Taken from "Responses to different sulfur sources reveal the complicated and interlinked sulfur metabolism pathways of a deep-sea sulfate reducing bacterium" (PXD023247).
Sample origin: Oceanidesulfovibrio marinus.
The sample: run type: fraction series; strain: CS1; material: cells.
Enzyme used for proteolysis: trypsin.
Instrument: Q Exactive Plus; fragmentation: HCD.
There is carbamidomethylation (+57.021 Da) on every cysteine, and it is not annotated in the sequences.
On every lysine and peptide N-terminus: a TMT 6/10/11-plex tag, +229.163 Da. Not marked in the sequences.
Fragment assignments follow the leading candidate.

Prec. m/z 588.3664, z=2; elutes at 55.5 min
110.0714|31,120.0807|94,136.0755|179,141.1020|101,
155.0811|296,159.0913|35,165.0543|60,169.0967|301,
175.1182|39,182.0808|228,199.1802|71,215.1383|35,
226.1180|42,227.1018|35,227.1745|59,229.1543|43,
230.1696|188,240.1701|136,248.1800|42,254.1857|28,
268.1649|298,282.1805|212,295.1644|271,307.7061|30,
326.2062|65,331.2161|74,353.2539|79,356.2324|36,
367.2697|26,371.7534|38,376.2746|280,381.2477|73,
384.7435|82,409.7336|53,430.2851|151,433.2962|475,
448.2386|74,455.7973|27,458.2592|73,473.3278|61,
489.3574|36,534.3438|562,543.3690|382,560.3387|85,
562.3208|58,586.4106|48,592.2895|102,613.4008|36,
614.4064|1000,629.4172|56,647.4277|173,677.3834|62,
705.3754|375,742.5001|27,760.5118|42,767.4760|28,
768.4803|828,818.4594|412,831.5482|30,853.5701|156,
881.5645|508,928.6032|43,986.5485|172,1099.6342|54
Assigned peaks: 136.0755 immonium Y | 182.0808 y1 | 226.1180 internal-APG | 230.1696 whole tag | 268.1649 internal-PGL | 282.1805 internal-LAP | 295.1644 y2 | 331.2161 b1 | 381.2477 internal-VLAP | 430.2851 b2 | 543.3690 b3 | 562.3208 y5 | 586.4106 a4 | 614.4064 b4 | 768.4803 b6 | 853.5701 a7 | 881.5645 b7
Possible identities:
- TVLAPGLLY: 99%
Theoretical neutral mass: 1174.7165 Da | Backbone bonds with an ion: 7 of 8 | Protein match: Phenylalanine--tRNA ligase beta subunit (pheT, A0ABX6NKZ4) | Residues: 557-565 | Taxon: Oceanidesulfovibrio marinus | Observed mass: 1174.718 Da | Cleavage: one end was not made by the enzyme